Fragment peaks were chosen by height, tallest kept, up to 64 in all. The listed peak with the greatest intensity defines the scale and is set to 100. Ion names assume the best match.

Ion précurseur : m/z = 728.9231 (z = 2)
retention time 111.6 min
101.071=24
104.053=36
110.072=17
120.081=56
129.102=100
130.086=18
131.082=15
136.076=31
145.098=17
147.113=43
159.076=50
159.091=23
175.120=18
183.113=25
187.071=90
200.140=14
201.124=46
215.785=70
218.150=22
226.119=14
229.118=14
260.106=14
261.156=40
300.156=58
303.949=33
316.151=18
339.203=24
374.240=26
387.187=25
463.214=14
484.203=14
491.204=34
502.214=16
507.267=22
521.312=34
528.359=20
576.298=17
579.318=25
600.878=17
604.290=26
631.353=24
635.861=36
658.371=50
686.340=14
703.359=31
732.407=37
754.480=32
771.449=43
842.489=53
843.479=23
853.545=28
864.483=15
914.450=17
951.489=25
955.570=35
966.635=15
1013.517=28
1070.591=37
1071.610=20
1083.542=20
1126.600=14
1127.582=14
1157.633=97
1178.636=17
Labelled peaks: 147.113 is y1; 218.150 is y2; 754.480 is y7; 853.545 is y8; 966.635 is y9; 600.878 is y11(2+); 491.204 is b4; 604.290 is b5; 703.359 is b6; 914.450 is b8; 1013.517 is b9; 507.267 is b9(2+); 1126.600 is b10; 129.102 is y1-18; 130.086 is y1-17; 200.140 is y2-18; 201.124 is y2-17; 463.214 is a4; 576.298 is a5; 110.072 is imm. H
Possible sequences:
* C[Pyro-carbamidomethyl]LPHIVPNVLLAK: 0.75

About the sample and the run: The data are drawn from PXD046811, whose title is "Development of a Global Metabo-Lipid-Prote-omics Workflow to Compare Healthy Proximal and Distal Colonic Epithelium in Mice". The biological material was derived from Mus musculus. Experimental condition: genotype: wild type; health: healthy. For digestion, trypsin was used. MS instrument: Q Exactive HF-X | fragmentation: HCD.